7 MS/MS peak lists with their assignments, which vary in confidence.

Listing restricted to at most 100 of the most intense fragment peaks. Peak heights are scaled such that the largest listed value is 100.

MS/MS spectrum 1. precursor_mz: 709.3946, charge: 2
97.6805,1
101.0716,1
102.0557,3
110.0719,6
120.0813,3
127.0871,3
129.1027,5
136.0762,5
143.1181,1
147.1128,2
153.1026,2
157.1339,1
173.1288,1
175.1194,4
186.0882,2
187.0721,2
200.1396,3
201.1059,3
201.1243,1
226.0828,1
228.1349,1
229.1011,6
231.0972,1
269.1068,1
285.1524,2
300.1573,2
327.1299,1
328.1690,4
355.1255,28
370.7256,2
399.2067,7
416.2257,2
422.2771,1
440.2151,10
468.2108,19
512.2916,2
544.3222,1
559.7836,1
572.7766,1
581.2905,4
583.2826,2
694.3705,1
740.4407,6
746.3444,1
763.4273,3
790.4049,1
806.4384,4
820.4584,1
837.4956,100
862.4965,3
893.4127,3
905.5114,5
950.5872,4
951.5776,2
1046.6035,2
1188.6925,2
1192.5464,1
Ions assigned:
* 102.0557 = imm E
* 175.1194 = y1
* 187.0721 = internal GE
* 226.0828 = b3
* 300.1573 = internal GEI
* 327.1299 = a4
* 355.1255 = b4
* 370.7256 = y7++
* 416.2257 = y4
* 422.2771 = internal PPVK
* 440.2151 = a5
* 468.2108 = b5
* 544.3222 = y5
* 581.2905 = b6
* 740.4407 = y7
* 837.4956 = y8
* 950.5872 = y9
Ranked matches:
- AN(-nh3)GEIIPPVKPGSR	0.55
- anything else	0.45

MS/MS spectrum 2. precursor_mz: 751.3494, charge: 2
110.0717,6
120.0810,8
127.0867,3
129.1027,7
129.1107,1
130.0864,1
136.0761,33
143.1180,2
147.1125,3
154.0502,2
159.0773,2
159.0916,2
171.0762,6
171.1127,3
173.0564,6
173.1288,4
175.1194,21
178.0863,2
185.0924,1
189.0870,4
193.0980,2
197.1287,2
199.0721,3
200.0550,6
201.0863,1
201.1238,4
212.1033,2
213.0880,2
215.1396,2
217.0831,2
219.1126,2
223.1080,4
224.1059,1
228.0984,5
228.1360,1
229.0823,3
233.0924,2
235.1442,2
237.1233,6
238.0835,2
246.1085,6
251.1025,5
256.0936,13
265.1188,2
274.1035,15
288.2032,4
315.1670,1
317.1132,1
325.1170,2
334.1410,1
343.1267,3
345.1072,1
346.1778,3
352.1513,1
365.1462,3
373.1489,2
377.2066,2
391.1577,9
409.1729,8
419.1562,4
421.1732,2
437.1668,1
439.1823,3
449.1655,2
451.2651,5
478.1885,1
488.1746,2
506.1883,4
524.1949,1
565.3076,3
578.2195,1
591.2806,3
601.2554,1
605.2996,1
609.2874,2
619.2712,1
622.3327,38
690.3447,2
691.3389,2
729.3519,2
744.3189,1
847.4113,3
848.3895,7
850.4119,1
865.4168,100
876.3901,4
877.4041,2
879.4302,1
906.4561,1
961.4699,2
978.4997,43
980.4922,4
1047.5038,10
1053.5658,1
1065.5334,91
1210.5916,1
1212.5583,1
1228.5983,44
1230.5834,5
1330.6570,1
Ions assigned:
* 136.0761 = imm Y
* 173.0564 = b2
* 173.1288 = internal SI-CO
* 175.1194 = y1
* 189.0870 = internal N(deam)T-CO
* 199.0721 = internal N(deam)T-H2O
* 201.1238 = internal SI
* 217.0831 = internal N(deam)T
* 223.1080 = internal YS-CO
* 228.1360 = internal IN
* 233.0924 = internal YS-H2O
* 237.1233 = internal TY-CO
* 246.1085 = a3
* 251.1025 = internal YS
* 256.0936 = b3-H2O
* 265.1188 = internal TY
* 274.1035 = b3
* 288.2032 = y2
* 315.1670 = internal SIN
* 334.1410 = internal TYS-H2O
* 352.1513 = internal TYS
* 409.1729 = a4
* 419.1562 = b4-H2O
* 437.1668 = b4
* 451.2651 = y3
* 506.1883 = b5-H2O
* 524.1949 = b5
* 565.3076 = y4
* 605.2996 = y5-NH3
* 619.2712 = b6-H2O
* 622.3327 = y5
* 847.4113 = y7-H2O
* 848.3895 = y7-NH3
* 865.4168 = y7
* 961.4699 = y8-NH3
* 978.4997 = y8
* 1065.5334 = y9
* 1210.5916 = y10-H2O
* 1228.5983 = y10
Ranked matches:
- GN(deam)TYSINEGNYIR	0.98

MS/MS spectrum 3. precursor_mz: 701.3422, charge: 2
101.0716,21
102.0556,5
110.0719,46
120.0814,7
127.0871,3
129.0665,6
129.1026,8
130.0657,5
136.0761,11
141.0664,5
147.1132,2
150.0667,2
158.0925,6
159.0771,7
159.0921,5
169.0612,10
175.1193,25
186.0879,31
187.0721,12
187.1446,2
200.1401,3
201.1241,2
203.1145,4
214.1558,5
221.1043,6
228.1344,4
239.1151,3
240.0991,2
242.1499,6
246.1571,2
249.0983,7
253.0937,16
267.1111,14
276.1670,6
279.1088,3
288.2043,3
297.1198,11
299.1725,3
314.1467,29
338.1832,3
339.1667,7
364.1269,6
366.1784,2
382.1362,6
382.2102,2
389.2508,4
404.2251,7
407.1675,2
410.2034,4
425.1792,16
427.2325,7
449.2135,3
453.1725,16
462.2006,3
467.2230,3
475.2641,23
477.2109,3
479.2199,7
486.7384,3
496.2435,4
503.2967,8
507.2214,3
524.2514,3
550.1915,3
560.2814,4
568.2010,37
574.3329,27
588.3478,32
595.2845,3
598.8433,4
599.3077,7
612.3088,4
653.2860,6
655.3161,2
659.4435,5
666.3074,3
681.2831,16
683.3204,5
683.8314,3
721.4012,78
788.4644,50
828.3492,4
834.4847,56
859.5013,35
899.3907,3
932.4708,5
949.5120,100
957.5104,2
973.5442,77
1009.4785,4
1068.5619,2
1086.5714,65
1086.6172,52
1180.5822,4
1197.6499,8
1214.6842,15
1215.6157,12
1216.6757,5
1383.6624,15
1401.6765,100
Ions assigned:
* 102.0556 = imm E
* 110.0719 = imm H
* 120.0814 = imm F
* 158.0925 = y1-NH3
* 159.0771 = a2
* 169.0612 = b2-H2O
* 175.1193 = y1
* 186.0879 = internal AN
* 187.0721 = b2
* 239.1151 = internal EH-CO
* 249.0983 = internal EH-H2O
* 253.0937 = internal HD
* 267.1111 = internal EH
* 288.2043 = y2
* 364.1269 = internal EHD-H2O
* 366.1784 = internal HDI
* 382.1362 = internal EHD
* 389.2508 = y3
* 425.1792 = a4
* 453.1725 = b4
* 475.2641 = y8++
* 503.2967 = y4
* 507.2214 = b9++
* 550.1915 = b5-H2O
* 568.2010 = b5
* 574.3329 = y5
* 599.3077 = y10-H2O++
* 653.2860 = a6
* 681.2831 = b6
* 721.4012 = y6
* 828.3492 = b7
* 834.4847 = y7
* 899.3907 = b8
* 949.5120 = y8
* 1068.5619 = y9-H2O
* 1086.5714 = y9
* 1215.6157 = y10
* 1401.6765 = parent
Ranked matches:
- GEEHDIFANTLR	0.99

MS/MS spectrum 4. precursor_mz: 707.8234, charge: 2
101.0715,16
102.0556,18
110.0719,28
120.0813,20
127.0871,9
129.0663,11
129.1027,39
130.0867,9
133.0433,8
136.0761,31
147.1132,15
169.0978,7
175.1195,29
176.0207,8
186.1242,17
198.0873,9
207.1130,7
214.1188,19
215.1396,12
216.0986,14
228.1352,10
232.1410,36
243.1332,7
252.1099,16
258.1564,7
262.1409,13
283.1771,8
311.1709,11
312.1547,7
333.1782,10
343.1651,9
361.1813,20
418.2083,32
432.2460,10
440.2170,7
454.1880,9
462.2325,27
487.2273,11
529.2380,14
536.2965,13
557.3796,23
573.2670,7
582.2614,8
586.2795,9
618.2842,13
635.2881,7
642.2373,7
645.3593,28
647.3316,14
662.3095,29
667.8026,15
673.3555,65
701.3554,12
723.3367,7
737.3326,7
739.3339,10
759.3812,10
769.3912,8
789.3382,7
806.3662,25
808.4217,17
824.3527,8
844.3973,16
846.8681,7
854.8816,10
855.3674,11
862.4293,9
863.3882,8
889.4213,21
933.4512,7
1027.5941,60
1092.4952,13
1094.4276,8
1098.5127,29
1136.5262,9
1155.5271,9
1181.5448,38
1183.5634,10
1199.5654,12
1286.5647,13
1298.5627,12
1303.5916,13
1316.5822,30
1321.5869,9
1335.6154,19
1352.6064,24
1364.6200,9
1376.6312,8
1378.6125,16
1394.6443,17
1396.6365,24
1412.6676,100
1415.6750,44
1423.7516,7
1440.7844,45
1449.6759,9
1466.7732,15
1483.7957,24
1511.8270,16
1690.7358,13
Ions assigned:
* 101.0715 = a1
* 102.0556 = imm E
* 175.1195 = y1
* 198.0873 = b2-H2O
* 216.0986 = b2
* 232.1410 = y2
* 311.1709 = b3-H2O
* 312.1547 = b3-NH3
* 361.1813 = y3
* 462.2325 = y4
* 573.2670 = y5-H2O
* 635.2881 = y12-NH3++
* 662.3095 = y6
* 806.3662 = b8-H2O
* 862.4293 = y8
* 933.4512 = y9
* 1181.5448 = y11-H2O
* 1199.5654 = y11
* 1286.5647 = y12
Ranked matches:
- QSLEASLAETEGR with an aluminium ion in place of three protons (+23.958 Da); the site is not settled	0.90

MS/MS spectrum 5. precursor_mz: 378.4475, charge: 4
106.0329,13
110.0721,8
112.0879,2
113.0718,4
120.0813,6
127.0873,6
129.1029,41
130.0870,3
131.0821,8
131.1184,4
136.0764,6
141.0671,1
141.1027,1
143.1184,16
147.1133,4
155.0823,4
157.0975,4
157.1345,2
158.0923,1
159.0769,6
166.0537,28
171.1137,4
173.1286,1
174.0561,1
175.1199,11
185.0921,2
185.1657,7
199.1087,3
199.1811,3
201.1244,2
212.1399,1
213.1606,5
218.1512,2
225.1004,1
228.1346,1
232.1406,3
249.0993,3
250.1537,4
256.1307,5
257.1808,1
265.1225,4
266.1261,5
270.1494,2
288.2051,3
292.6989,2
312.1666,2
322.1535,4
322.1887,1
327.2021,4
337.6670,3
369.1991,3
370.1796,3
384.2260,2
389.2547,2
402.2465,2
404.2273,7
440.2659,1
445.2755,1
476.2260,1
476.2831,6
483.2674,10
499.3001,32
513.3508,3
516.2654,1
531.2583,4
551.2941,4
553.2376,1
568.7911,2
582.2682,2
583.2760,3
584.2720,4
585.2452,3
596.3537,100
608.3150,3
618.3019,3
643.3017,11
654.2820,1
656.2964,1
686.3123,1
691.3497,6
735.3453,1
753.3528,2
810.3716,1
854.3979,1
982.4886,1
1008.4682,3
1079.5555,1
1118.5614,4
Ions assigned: nothing assigned
Ranked matches: none found

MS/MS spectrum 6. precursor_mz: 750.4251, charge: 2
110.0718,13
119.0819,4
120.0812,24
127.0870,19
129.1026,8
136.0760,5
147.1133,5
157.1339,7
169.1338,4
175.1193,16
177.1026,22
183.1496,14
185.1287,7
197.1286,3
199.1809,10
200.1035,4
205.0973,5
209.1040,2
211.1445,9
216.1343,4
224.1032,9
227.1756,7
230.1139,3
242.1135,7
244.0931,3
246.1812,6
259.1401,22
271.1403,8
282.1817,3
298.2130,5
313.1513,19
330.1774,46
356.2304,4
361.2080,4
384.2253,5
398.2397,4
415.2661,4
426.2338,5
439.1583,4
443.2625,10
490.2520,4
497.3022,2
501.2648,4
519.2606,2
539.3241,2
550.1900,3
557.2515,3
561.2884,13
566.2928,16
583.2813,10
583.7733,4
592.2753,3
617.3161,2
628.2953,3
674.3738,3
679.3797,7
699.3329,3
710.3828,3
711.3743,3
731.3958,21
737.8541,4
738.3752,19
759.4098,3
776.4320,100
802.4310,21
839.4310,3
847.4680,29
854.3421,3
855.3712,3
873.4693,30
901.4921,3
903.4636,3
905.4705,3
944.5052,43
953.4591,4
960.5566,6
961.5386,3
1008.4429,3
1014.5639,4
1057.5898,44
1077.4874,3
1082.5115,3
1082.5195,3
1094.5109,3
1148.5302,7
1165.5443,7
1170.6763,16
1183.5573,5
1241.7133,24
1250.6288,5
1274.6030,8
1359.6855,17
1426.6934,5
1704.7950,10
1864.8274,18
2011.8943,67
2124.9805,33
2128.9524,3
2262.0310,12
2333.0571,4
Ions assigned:
* 129.1026 = y1-H2O
* 147.1133 = y1
* 200.1035 = internal AAG
* 242.1135 = b2-NH3
* 246.1812 = y2
* 259.1401 = b2
* 271.1403 = internal AAAG
* 298.2130 = internal AIL
* 313.1513 = b3-NH3
* 330.1774 = b3
* 356.2304 = internal K(carb)AI
* 361.2080 = y3
* 415.2661 = a4
* 426.2338 = b4-NH3
* 443.2625 = b4
* 490.2520 = y4
* 539.3241 = b5-NH3
* 561.2884 = y5
* 674.3738 = y6
* 731.3958 = y7
* 802.4310 = y8
* 873.4693 = y9
* 944.5052 = y10
* 1057.5898 = y11
* 1170.6763 = y12
* 1241.7133 = y13
Ranked matches:
- SK(carb)AILAAAGIAEDVK	0.90

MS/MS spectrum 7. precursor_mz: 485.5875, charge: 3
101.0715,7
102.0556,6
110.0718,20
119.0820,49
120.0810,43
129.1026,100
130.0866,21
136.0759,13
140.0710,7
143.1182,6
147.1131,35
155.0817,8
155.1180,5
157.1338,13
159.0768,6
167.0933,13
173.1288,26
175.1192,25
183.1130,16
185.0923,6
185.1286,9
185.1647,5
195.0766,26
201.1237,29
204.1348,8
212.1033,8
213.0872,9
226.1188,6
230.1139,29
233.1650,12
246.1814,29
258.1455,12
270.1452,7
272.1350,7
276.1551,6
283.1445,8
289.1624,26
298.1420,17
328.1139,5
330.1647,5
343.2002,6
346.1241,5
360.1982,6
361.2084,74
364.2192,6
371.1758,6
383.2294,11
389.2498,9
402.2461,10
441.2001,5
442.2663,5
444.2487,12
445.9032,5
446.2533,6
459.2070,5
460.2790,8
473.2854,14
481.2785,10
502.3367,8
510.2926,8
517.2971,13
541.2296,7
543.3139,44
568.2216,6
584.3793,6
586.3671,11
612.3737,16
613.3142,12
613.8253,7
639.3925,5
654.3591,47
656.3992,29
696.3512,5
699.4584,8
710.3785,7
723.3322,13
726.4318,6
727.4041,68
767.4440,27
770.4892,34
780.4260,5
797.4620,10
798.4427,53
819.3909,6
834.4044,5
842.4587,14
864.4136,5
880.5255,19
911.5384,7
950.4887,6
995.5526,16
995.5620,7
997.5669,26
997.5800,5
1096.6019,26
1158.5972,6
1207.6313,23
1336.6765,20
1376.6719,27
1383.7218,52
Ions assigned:
* 101.0715 = imm Q
* 102.0556 = imm E
* 110.0718 = imm H
* 129.1026 = y1-H2O
* 130.0866 = y1-NH3
* 147.1131 = y1
* 212.1033 = b2-H2O
* 213.0872 = b2-NH3
* 230.1139 = b2
* 258.1455 = y2-H2O
* 276.1551 = y2
* 328.1139 = internal ETD-H2O
* 330.1647 = internal TDL
* 346.1241 = internal ETD
* 442.2663 = y4-H2O
* 459.2070 = internal ETDL
* 460.2790 = y4
* 654.3591 = y5
* 767.4440 = y6
* 880.5255 = y7
* 995.5526 = y8
* 1096.6019 = y9
* 1207.6313 = y10-H2O
* 1336.6765 = y11-NH3
Ranked matches:
- TQETDLLH(cam)AIEK	0.70
- anything else	0.30

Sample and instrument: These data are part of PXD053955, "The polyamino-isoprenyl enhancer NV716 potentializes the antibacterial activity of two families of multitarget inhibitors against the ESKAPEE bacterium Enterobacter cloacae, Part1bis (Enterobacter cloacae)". The material is from Enterobacter cloacae. Peptides were produced with trypsin as the protease. Instrument used: Q Exactive Plus. Where isotope peaks gave a fragment's charge, it was converted to its singly charged m/z.